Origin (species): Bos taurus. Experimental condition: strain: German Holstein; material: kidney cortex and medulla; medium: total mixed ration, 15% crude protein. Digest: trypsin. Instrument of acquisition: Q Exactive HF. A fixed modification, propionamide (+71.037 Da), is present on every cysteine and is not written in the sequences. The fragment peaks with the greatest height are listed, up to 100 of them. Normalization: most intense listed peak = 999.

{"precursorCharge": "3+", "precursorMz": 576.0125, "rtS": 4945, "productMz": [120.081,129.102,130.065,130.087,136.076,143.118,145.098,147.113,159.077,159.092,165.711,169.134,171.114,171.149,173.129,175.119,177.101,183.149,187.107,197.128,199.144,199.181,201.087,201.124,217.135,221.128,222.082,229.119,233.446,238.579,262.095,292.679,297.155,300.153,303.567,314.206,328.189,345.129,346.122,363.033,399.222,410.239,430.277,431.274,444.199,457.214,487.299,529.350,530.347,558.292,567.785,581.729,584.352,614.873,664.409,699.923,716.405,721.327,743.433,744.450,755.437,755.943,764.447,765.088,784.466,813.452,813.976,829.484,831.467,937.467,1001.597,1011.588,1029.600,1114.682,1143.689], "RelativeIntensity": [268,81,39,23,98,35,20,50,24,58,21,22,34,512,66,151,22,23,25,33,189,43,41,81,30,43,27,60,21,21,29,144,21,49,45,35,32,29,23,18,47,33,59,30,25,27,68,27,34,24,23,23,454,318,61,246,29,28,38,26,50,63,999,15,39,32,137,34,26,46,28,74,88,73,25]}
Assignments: -
Peptide: no confident match
Measured neutral mass: 1725.016 Da